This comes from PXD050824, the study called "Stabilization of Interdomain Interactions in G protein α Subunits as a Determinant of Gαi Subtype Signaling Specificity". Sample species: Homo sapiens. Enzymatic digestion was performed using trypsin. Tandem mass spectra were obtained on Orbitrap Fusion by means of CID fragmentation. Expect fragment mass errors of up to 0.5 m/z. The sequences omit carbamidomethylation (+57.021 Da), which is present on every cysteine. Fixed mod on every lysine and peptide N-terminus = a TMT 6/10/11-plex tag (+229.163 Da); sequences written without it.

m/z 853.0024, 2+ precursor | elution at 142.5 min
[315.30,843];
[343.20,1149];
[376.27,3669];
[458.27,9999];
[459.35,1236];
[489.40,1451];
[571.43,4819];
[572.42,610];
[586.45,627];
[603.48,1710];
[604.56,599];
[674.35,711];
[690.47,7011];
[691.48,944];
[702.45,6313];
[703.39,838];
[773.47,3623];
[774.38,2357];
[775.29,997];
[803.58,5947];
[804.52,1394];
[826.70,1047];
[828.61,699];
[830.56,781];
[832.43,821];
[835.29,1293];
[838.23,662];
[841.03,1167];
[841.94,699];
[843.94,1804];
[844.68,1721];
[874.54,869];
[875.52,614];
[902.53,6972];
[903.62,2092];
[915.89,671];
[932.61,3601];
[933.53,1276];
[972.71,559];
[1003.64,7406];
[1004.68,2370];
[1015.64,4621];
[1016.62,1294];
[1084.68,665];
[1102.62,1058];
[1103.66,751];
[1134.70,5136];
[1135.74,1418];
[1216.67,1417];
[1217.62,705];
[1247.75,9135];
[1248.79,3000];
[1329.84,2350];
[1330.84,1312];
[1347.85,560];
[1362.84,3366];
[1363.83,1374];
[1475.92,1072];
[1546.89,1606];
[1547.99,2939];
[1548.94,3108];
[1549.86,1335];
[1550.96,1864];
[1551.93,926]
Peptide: LDLMAEISNLK
P(correct): 99%
Modifications: only the fixed ones
Molecular formula: C70[13C]8H135N15[15N]2O22S
Monoisotopic mass: 1703.9897 Da
Mass error: +0.3 ppm
Matched intensity: 83%
Cleavages seen: 10 of 10
Protein match: Liprin-beta-1 (PPFIBP1, Q86W92)
Location: 170-180
Measured neutral mass: 1703.990 Da
Order not shown by the fragments: none
Interpreted peaks: 315.30 (a1) | 343.20 (b1) | 376.27 (y1) | 458.27 (b2) | 459.35 (b2 13C) | 489.40 (y2) | 571.43 (b3) | 572.42 (b3 13C) | 586.45 (y3-NH3) | 603.48 (y3) | 604.56 (y3 13C) | 674.35 (a4) | 690.47 (y4) | 691.48 (y4 13C) | 702.45 (b4) | 703.39 (b4 13C) | 773.47 (b5) | 774.38 (b5 13C) | 803.58 (y5) | 804.52 (y5 13C) | 843.94 (parent-H2O++) | 874.54 (a6) | 902.53 (b6) | 903.62 (b6 13C) | 932.61 (y6) | 933.53 (y6 13C) | 1003.64 (y7) | 1004.68 (y7 13C) | 1015.64 (b7) | 1016.62 (b7 13C) | 1084.68 (b8-H2O) | 1102.62 (b8) | 1103.66 (b8 13C) | 1134.70 (y8) | 1135.74 (y8 13C) | 1216.67 (b9) | 1217.62 (b9 13C) | 1247.75 (y9) | 1248.79 (y9 13C) | 1329.84 (b10) | 1330.84 (b10 13C) | 1362.84 (y10) | 1363.83 (y10 13C)